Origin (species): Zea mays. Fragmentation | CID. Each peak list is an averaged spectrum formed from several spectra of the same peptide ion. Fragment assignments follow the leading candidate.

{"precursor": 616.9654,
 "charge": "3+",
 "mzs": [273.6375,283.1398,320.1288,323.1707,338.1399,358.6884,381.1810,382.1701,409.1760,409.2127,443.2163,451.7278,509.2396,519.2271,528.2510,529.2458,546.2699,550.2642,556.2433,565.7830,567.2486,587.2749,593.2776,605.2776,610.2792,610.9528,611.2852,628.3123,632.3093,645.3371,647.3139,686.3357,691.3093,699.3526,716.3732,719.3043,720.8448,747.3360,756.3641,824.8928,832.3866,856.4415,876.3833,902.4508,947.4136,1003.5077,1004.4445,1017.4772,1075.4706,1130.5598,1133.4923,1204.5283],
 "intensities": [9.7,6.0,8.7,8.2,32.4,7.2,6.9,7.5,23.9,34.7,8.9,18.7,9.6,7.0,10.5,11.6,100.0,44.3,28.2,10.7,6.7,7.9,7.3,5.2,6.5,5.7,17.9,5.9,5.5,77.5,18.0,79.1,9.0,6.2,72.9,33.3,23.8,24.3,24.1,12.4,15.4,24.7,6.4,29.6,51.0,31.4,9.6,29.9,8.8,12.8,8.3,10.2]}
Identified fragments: y4^2 273.6375, b3-H2O 320.1288, y5^2 323.1707, b3 338.1399, y6^2 358.6884, a4 381.1810, int(AFY) 382.1701, b4 409.1760, y3 409.2127, y7-NH3^2 443.2163, y7^2 451.7278, y8^2 509.2396, int(HAFY) 519.2271, a5 528.2510, y4-NH3 529.2458, y4 546.2699, y13^3 550.2642, b5 556.2433, y9^2 565.7830, b9^2 567.2486, y14^3 593.2776, parent-H2O^3 610.9528, parent-NH3^3 611.2852, y5-NH3 628.3123, y5 645.3371, y10^2 647.3139, a6 691.3093, y6-NH3 699.3526, y6 716.3732, b6 719.3043, y12^2 756.3641, y13^2 824.8928, b7 832.3866, y7 902.4508, b8 947.4136, y8 1017.4772, y9 1130.5598, b9 1133.4923, b10 1204.5283
Peptide matches: {"AEHAFYLDWAVHSFR": "near certain, 99%"}
PTMs: none